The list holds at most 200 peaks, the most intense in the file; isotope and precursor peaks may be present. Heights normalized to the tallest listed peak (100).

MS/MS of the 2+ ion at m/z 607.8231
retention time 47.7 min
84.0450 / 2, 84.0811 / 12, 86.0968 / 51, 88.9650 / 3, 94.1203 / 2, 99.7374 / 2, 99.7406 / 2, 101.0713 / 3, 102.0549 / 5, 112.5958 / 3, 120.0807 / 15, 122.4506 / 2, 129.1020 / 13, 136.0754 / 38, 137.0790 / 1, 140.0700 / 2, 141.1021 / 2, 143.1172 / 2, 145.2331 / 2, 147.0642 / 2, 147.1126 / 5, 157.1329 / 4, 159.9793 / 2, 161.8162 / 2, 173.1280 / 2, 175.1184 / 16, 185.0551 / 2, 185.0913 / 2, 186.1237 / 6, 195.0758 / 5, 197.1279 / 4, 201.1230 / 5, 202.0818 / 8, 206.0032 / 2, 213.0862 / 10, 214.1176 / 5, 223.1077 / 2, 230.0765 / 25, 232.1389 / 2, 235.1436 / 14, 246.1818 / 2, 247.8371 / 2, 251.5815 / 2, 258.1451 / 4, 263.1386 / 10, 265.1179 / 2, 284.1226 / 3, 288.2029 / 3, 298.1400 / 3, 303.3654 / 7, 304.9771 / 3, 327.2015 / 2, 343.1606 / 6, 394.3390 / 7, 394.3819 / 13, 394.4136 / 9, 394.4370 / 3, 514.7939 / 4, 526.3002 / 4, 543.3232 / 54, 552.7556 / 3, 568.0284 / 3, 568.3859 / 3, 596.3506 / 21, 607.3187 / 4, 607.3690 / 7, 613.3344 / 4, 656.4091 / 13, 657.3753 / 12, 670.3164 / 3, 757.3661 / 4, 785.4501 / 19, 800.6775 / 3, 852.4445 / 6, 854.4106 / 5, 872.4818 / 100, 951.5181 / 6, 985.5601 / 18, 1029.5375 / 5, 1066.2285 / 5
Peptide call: NDISELPASIR (very high)
Elemental formula: C51H87N15O19; Bond coverage: 7 of 10; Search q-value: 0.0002; Observed mass: 1213.632 Da
Explained peaks: 872.4818 = y8, 543.3232 = y5, 86.0968 = imm(L/I), 230.0765 = b2, 785.4501 = y7, 985.5601 = y9, 175.1184 = y1, 656.4091 = y6, 202.0818 = a2, 343.1606 = b3, 201.1230 = internal IS, 102.0549 = imm(E), 526.3002 = y5-17, 288.2029 = y2, 84.0450 = imm(E-18), 173.1280 = internal IS-28

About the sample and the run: Source organism: Schistosoma mansoni. The sample: material: esophageal fragment of adult worm; time: adult, 45 days after mouse infection. The digestion used trypsin. For these measurements the instrument was Q Exactive HF.